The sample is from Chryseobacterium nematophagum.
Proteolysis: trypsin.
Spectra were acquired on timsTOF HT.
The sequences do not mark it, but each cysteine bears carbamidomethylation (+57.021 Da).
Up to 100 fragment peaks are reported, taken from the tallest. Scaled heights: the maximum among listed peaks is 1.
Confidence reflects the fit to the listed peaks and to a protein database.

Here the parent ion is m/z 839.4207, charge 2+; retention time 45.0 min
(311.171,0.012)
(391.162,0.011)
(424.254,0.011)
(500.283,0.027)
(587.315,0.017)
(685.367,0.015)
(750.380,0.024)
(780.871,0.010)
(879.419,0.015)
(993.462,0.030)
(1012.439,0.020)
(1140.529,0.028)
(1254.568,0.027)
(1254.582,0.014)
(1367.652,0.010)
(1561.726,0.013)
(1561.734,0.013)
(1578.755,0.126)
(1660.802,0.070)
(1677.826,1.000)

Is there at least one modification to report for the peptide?
Yes, record deamidation on N13.

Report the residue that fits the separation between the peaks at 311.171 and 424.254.
The gap is 113.083, which matches leucine or isoleucine (L/I), residue mass 113.084.

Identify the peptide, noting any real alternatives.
{"VPNLNFNEYSPIN[Deamidated]R": "95%"}

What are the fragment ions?
311.17 = b3 | 391.16 = FNE internal | 424.25 = b4 | 500.28 = y4 | 587.32 = y5 | 685.37 = b6 | 750.38 = y6 | 780.87 = y13-H2O 2+ | 879.42 = y7 | 993.46 = y8 | 1140.53 = y9 | 1254.58 = y10 | 1367.65 = y11 | 1561.73 = y13-NH3 | 1578.76 = y13 | 1677.83 = precursor

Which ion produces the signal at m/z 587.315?
Ion y5 is the peak at m/z 587.315: the last 5 residues (SPINR), charge 1+.

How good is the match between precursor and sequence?
The error is +6.6 ppm relative to the theoretical m/z of 839.4152.